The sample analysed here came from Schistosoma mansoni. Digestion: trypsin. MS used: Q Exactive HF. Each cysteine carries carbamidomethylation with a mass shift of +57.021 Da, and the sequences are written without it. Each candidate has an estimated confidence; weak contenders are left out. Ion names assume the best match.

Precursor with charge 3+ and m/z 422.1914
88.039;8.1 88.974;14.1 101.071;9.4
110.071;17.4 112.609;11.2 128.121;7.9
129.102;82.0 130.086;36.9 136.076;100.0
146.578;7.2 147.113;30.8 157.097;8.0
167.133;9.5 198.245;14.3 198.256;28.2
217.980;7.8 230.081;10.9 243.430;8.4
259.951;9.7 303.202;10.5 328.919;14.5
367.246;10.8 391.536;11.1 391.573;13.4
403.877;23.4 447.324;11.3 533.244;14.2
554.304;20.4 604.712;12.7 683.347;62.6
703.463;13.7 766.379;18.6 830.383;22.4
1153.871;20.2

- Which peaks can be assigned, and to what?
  [(147.113, "y(1)"), (303.202, "y(3)"), (554.304, "y(5)"), (683.347, "y(6)"), (830.383, "y(7)"), (157.097, "b(2)"), (130.086, "y(1)-NH3"), (766.379, "y(7)-CH4SO"), (129.102, "a(2)"), (88.039, "D immonium"), (110.071, "H immonium"), (136.076, "Y immonium")]

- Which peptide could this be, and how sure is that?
  VGDYM(ox)ENHGVK (very high, 99%)

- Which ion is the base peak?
  m/z 136.076 is due to Y immonium, that is, the immonium ion of tyrosine.

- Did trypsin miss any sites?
  None were missed.

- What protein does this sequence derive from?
  thioredoxin-disulfide reductase (NADPH) (A0A3Q0KFL1), residues 366 to 376 (not unique: other genes encoding it, 3).